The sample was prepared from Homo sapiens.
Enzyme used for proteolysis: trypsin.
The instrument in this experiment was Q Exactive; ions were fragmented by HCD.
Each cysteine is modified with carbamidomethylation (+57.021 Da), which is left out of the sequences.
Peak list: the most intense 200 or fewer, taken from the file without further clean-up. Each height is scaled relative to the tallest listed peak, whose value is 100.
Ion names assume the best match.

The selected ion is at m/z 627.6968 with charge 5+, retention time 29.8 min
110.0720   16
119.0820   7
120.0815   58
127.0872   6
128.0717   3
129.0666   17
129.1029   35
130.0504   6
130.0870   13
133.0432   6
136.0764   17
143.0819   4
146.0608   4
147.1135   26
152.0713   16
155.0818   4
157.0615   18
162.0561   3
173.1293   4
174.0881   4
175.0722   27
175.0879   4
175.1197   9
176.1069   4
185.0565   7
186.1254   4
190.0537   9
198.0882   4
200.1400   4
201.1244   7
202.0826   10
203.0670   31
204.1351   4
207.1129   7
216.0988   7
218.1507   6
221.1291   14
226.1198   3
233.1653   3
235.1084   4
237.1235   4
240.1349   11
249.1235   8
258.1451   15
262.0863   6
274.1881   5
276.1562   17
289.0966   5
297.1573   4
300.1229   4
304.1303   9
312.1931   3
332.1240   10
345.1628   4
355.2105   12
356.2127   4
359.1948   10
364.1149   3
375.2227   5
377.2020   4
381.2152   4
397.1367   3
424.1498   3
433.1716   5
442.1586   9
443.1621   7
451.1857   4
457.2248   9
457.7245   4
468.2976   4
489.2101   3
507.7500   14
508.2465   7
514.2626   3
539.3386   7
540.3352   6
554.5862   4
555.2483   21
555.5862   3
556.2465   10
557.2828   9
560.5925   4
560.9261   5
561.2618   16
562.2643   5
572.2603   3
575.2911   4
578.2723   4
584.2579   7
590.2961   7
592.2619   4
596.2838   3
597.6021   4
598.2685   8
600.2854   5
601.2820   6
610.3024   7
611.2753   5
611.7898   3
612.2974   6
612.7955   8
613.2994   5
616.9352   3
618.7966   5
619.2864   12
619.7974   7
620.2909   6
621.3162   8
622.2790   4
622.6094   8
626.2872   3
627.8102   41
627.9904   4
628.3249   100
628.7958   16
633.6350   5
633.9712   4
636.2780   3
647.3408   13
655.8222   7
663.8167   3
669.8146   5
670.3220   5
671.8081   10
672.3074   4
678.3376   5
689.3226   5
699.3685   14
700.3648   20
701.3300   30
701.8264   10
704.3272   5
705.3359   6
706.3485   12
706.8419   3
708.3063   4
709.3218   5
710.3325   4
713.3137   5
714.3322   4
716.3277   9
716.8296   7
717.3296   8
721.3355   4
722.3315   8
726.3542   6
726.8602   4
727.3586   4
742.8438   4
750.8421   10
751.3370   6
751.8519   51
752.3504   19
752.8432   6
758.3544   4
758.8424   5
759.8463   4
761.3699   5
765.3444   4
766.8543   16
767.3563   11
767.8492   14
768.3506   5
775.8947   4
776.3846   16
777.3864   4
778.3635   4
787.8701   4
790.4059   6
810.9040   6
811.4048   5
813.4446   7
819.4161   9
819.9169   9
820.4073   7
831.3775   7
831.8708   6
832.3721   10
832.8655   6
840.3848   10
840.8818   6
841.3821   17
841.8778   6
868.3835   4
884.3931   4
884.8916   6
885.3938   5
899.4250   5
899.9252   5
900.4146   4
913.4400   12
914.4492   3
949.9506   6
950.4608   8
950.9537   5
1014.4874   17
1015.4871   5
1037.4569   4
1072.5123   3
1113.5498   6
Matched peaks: 120.0815 [immonium F], 129.1029 [y1-18], 147.1135 [y1], 1014.4874 [y17-18^2], 276.1562 [y2], 561.2618 [b4], 110.0720 [immonium H], 258.1451 [b2], 130.0870 [y1-17], 240.1349 [b2-18], 359.1948 [b3], 716.3277 [y18^3], 819.4161 [y14^2], 819.9169 [y14^2 isotope], 950.4608 [y16^2 isotope], 249.1235 [y4-17^2], 726.3542 [y12^2], 949.9506 [y16^2], 601.2820 [y10^2], 810.9040 [y14-17^2], 133.0432 [immonium C(cam)], 899.4250 [y15^2], 633.6350 [y16^3], 670.3220 [y11^2 isotope], 618.7966 [b10^2], 669.8146 [y11^2], 689.3226 [b5], 433.1716 [internal-ETW[+15.9949]], 899.9252 [y15^2 isotope], 811.4048 [y14-17^2 isotope], 562.2643 [b4 isotope], 377.2020 [y3], 726.8602 [y12^2 isotope], 727.3586 [y12^2 2nd isotope], 633.9712 [y16^3 isotope], 775.8947 [y13^2], 345.1628 [b5^2], 1072.5123 [y9], 514.2626 [y4]
Peptide candidates:
1. KETW[+15.9949]QQGNTFTCSVLHEGLHNHHTEK - 70%
Measured neutral mass: 3133.448 Da